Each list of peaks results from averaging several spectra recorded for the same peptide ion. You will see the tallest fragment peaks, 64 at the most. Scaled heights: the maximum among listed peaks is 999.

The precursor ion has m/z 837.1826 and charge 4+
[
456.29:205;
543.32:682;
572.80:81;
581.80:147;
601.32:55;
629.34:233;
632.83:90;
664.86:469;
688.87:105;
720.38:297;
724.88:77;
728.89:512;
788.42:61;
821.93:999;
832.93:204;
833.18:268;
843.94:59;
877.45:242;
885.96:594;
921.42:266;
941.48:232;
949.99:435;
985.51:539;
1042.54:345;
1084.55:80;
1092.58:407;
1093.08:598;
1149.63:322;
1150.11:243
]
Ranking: {"TGDKNNQYKITLAQQWQAGDSIWSRPAIR": 0.90}
Modifications: none | Calculated monoisotopic mass: 3344.7014 Da | Intensity explained: 86% | Backbone bonds with an ion: 11 of 28 | Protein match: Maltoporin (lamB, P02943) | Protein positions: 361-389 | Residues the ladder does not order: T1-Y8, K9-I10, T11-L12, G19-D20, S21-R25, P26-R29
Peak assignments: [(456.29, "y4"), (543.32, "y9++"), (629.34, "y11++"), (664.86, "y12++"), (728.89, "y13++"), (821.93, "y14++"), (885.96, "y15++"), (949.99, "y16++"), (985.51, "y17++"), (1092.58, "y19++"), (921.42, "b8"), (581.80, "b10++"), (688.87, "b12++"), (788.42, "b14++"), (720.38, "y13-NH3++"), (877.45, "y15-NH3++"), (941.48, "y16-NH3++"), (572.80, "b10-H2O++"), (843.94, "b15-NH3++"), (832.93, "p-NH3++++"), (833.18, "p-NH3++++ iso1"), (1093.08, "y19++ iso1")]

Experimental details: The biological material was derived from Escherichia coli. Fragmentation used: HCD.